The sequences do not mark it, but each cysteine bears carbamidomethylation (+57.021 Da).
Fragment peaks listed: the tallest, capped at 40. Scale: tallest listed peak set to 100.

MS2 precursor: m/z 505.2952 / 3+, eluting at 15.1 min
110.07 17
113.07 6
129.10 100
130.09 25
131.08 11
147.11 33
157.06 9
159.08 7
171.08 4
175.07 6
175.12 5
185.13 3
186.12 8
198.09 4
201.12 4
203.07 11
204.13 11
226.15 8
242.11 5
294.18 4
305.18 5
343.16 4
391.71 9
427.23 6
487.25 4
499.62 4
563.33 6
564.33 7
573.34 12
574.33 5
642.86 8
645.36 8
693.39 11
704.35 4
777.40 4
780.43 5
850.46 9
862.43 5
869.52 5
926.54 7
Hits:
#1 KTSATVGPKAPSGGKK	0.90
Mods: none; Elemental formula: C65H116N20O21; Calculated monoisotopic mass: 1512.8624 Da; From protein: Histone H2AX (H2AX, P16104); Position in protein: 120-135; Neutral mass: 1512.864 Da
Explained peaks: 129.10 y1-H2O, 130.09 y1-NH3, 147.11 y1, 242.11 int(PSG), 427.23 int(PSGGK), 499.62 prec-NH3^3+, 573.34 y6, 642.86 y14^2+, 645.36 b7, 693.39 y15^2+, 869.52 y9, 926.54 y10

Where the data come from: This sample is of Homo sapiens origin. Conditions of this sample: material: cultured cells; fraction: HILIC fraction 14. enzyme=trypsin. Fragmentation type: HCD.